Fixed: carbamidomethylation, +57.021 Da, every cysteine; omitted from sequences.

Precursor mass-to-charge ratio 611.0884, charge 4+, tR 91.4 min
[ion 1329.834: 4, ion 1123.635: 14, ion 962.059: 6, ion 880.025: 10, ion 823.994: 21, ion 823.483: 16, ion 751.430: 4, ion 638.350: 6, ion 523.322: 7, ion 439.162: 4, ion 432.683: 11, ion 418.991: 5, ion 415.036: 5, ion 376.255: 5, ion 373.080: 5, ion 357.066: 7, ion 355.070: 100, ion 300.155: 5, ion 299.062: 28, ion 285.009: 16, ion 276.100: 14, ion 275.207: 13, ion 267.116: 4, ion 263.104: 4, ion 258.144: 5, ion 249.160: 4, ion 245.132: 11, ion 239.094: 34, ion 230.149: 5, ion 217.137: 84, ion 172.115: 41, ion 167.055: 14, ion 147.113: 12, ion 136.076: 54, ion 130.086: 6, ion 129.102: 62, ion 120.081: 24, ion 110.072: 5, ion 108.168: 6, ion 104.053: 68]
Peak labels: {"147.11": "y1", "275.21": "y2", "376.26": "y3", "523.32": "y4", "638.35": "y5", "751.43": "y6", "823.48": "y14²⁺", "880.03": "y15²⁺", "245.13": "b2", "129.10": "y1-H2O", "130.09": "y1-NH3", "217.14": "a2", "230.15": "internal TK", "258.14": "internal ISG", "263.10": "internal DF", "276.10": "internal SGM", "300.16": "internal LGE", "439.16": "internal SGMY", "104.05": "imm M", "120.08": "imm F", "136.08": "imm Y"}
Candidate: MISGMYLGEIVRNILIDFTKK - 90%
Calculated mass: 2440.3222 Da; Mass error: +0.9 ppm; Matched intensity: 56%; Taxon: Mus musculus; Measured neutral mass: 2440.324 Da; Residues the ladder does not order: M1-I2, S3-Y6, G8-L15

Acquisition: organism=Mus musculus. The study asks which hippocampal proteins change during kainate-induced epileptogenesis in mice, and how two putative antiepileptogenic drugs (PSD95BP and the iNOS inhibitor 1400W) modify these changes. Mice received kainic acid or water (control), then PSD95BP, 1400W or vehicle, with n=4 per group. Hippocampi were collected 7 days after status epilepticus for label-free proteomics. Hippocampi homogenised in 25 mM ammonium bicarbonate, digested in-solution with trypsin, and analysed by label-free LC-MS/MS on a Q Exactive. Sample details: strain: C57BL/6J; material: hippocampus; time: 7 days after status epilepticus induction. Enzyme: trypsin. Source instrument: Q Exactive.